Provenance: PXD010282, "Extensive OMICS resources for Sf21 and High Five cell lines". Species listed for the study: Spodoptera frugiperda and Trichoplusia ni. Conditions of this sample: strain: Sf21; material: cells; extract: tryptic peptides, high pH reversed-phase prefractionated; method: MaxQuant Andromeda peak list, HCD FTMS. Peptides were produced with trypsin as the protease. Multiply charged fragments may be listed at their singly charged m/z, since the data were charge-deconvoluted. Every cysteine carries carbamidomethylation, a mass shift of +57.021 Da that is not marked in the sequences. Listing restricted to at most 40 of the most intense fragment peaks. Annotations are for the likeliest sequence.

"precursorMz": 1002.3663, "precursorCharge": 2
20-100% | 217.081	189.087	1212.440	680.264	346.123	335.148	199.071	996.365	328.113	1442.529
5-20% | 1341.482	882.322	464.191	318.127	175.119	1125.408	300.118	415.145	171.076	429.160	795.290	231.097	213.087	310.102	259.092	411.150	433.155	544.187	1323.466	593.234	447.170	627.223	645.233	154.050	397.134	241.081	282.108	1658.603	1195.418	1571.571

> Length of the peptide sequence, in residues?
Its length is 17 residues.

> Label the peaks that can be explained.
217.081 -> b2, 189.087 -> a2, 1212.440 -> y10, 680.264 -> y5, 346.123 -> b3, 335.148 -> y2, 199.071 -> b2-H2O, 996.365 -> y8, 328.113 -> b3-H2O, 1442.529 -> y12, 1341.482 -> y11, 882.322 -> y7, 464.191 -> y3, 318.127 -> a3, 175.119 -> y1, 1125.408 -> y9, 415.145 -> b4-H2O, 795.290 -> y6, 231.097 -> ET internal, 213.087 -> ET-H2O internal, 259.092 -> EE internal, 433.155 -> b4, 544.187 -> b5-H2O, 1323.466 -> y11-H2O, 593.234 -> y4, 447.170 -> ESET internal, 645.233 -> b6-H2O, 241.081 -> EE-H2O internal, 1658.603 -> y14, 1195.418 -> y10-NH3, 1571.571 -> y13

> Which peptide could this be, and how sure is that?
SEESETESENSDSEECR, probability 0.99